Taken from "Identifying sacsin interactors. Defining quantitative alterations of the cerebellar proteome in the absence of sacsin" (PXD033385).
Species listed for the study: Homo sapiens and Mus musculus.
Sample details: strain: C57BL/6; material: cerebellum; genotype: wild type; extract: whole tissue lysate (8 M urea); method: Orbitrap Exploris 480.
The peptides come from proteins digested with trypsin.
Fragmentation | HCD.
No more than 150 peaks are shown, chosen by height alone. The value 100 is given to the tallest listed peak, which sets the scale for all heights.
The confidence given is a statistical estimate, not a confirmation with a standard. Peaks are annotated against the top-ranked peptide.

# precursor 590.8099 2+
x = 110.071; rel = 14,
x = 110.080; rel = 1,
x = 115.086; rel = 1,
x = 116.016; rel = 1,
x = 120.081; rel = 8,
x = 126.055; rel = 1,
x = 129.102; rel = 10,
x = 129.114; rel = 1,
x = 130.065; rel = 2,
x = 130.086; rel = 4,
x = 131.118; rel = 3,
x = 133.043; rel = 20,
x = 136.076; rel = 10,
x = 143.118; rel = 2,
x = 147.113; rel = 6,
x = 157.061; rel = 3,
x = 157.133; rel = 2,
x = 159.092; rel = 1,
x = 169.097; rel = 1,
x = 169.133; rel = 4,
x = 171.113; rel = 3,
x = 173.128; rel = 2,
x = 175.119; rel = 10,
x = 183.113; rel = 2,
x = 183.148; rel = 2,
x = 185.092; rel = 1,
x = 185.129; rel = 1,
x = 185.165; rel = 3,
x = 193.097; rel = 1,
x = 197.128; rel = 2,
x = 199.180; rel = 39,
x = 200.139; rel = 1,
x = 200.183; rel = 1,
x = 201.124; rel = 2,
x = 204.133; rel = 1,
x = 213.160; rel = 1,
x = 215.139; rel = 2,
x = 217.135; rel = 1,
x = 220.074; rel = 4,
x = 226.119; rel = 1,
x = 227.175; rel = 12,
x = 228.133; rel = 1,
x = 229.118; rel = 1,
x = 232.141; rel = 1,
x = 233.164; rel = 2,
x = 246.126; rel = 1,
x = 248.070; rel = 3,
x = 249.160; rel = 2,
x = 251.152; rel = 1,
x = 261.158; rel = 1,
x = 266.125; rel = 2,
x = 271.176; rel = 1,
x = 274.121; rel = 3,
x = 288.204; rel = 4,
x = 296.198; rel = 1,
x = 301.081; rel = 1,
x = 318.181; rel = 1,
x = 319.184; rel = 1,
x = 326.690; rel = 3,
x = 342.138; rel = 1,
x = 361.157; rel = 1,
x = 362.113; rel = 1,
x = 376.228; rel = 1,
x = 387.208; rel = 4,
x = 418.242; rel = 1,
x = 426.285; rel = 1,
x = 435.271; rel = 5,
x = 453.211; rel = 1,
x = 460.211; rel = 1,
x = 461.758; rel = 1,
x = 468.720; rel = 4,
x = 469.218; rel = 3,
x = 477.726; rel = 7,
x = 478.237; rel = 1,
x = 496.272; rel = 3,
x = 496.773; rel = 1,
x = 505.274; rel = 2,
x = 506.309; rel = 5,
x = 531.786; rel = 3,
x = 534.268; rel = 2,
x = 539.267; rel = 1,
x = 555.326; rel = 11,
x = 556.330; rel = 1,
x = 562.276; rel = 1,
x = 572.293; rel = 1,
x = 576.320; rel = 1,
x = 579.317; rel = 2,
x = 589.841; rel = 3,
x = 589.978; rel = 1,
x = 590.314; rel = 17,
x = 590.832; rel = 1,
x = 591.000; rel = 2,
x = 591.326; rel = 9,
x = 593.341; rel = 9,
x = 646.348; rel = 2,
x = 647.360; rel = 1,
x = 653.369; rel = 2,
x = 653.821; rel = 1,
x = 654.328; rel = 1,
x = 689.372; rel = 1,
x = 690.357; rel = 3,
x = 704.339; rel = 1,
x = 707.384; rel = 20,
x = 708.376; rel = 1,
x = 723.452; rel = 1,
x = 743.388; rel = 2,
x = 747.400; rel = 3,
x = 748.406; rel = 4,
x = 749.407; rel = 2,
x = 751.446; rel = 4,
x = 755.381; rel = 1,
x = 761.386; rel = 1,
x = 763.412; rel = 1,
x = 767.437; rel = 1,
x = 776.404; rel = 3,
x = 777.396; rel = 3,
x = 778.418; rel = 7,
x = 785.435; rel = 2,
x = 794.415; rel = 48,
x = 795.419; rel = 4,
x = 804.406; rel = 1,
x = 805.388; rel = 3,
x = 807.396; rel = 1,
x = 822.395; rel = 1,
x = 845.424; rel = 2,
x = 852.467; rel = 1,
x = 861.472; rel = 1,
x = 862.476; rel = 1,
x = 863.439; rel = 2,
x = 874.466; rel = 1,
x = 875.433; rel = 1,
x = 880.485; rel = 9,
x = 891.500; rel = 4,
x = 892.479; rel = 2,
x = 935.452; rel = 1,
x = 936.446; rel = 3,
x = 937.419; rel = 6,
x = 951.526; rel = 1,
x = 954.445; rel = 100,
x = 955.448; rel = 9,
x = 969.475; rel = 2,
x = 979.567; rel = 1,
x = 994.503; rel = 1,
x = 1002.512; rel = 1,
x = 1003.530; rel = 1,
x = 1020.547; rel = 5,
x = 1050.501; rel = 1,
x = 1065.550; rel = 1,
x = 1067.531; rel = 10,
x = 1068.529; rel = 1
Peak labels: 954.445 y8, 794.415 y7, 199.180 a2, 707.384 y6, 133.043 C(cam) immonium, 227.175 b2, 1067.531 y9, 175.119 y1, 593.341 y5, 955.448 y8 13C, 120.081 F immonium, 477.726 y8++, 937.419 y8-NH3, 506.309 y4, 435.271 y3, 795.419 y7 13C, 468.720 y8-H2O++, 288.204 y2, 387.208 b3, 220.074 internal-C(+57.02)S-CO, 690.357 y6-NH3, 248.070 internal-C(+57.02)S, 274.121 internal-LC(+57.02), 777.396 y7-NH3, 776.404 y7-H2O, 469.218 y8-H2O++ 13C, 534.268 y9++, 233.164 internal-FL-CO, 261.158 internal-FL, 246.126 internal-LC(+57.02)-CO, 362.113 internal-C(+57.02)SN, 1068.529 y9 13C, 271.176 y2-NH3, 418.242 y3-NH3, 689.372 y6-H2O, 200.183 a2 13C, 1050.501 y9-NH3, 129.114 R immonium
ID: LLC(+57.02)SNSAFLR 99%
Modified residues: carbamidomethylation on C3
Formula: C51H85N15O15S
Theoretical neutral mass: 1179.6070 Da
Backbone bonds with an ion: 9 of 9
Likely interfering peptide: RVVAEPVELAQEFRK, 3+, precursor 591.00. Ions: 147.113 y1, 426.285 b4, 555.326 b5, 751.446 b7, 778.418 y6, 880.485 b8, 891.500 y7, 1020.547 y8